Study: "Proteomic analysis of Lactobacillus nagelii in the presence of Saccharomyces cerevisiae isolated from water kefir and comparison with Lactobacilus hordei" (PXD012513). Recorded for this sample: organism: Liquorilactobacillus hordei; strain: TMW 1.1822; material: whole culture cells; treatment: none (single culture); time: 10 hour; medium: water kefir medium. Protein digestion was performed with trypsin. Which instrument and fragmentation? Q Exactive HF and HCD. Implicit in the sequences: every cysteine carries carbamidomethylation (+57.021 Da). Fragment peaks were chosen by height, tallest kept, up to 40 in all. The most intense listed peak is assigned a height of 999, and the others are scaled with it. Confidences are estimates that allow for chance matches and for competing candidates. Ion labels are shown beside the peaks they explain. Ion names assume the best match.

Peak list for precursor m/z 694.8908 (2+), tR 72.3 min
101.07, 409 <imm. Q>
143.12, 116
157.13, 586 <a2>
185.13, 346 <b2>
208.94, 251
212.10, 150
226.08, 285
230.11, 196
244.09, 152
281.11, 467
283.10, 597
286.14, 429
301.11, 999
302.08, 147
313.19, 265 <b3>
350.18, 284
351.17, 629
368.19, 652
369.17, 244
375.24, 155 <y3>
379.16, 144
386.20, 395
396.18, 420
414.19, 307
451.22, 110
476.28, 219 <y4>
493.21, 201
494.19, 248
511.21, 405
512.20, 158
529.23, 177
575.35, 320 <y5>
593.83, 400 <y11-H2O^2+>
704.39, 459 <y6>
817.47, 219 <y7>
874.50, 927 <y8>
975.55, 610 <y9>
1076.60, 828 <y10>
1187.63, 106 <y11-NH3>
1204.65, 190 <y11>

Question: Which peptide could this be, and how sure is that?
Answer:
1. ALQTTGLEVTSIR, probability 99%

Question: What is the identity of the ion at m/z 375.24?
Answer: m/z 375.24: y3, the last 3 residues (SIR), charge 1+.